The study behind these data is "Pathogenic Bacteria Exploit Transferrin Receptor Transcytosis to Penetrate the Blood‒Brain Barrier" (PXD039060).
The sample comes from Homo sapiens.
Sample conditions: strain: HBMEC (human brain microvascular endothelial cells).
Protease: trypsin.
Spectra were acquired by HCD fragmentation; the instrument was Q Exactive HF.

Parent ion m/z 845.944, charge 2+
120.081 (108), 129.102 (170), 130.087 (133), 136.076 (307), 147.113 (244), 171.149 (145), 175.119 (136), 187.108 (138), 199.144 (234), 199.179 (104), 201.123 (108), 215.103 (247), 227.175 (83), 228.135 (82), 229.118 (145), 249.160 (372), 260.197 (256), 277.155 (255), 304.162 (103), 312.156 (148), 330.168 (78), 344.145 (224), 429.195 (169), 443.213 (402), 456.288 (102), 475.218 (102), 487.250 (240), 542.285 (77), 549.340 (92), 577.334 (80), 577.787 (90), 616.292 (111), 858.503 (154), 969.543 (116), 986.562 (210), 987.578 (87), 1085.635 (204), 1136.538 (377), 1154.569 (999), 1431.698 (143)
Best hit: VVVSGLPPSGSWQDLK, carrying a sodium ion in place of a proton (+21.982 Da) at an undetermined site [40%]
Observed mass: 1689.873 Da
Assignments:
129.102 y1-H2O+
130.087 y1-NH3+
147.113 y1+
171.149 a2+
199.144 b2+
260.197 y2+
1136.538 y10+
1431.698 b14+